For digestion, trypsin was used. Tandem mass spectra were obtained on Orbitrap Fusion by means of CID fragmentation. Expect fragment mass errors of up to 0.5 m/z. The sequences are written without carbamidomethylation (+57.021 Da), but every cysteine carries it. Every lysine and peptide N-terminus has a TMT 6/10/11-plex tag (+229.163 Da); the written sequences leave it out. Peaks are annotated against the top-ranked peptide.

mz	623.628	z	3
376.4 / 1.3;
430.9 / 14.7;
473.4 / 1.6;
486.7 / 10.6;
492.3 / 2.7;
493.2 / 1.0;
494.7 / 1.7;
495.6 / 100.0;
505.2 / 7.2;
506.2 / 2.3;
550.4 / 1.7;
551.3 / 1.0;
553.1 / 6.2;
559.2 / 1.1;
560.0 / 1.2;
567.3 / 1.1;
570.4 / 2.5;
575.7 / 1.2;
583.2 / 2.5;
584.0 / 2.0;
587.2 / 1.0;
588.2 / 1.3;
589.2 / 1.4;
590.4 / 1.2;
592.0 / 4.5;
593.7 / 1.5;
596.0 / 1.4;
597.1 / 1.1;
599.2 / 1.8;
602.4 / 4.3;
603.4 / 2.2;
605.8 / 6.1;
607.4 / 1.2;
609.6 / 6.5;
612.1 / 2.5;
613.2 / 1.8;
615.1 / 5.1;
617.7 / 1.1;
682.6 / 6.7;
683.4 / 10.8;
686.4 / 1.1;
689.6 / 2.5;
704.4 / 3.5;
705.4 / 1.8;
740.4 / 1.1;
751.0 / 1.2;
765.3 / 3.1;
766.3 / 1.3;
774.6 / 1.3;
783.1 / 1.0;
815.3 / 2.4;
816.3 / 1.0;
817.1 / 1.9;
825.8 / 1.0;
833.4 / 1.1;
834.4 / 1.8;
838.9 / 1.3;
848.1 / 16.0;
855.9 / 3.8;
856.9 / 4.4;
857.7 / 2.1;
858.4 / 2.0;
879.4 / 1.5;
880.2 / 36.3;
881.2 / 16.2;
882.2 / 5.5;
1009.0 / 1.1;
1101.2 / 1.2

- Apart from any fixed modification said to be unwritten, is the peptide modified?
  No.

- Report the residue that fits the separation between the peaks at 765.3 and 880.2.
  The gap equals 114.9 and corresponds to aspartate (D), which has a residue mass of 115.0.

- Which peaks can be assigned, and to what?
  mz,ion
492.3,y_4
704.4,y_6 +VI
430.9,y_7 2+ +R
495.6,y_8 2+ +E
505.2,b_2 +CD
765.3,b_4 +ME
880.2,b_5 +D
583.2,b_7 2+ +ER
848.1,b_12 2+
486.7,y_8-NH3 2+ or y_8-H2O 2+
493.2,y_4 isotope
506.2,b_2 isotope
705.4,y_6 isotope
766.3,b_4 isotope
881.2,b_5 isotope

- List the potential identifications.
  CDMEDERVISTER
How sure: 99%
Other possibilities: none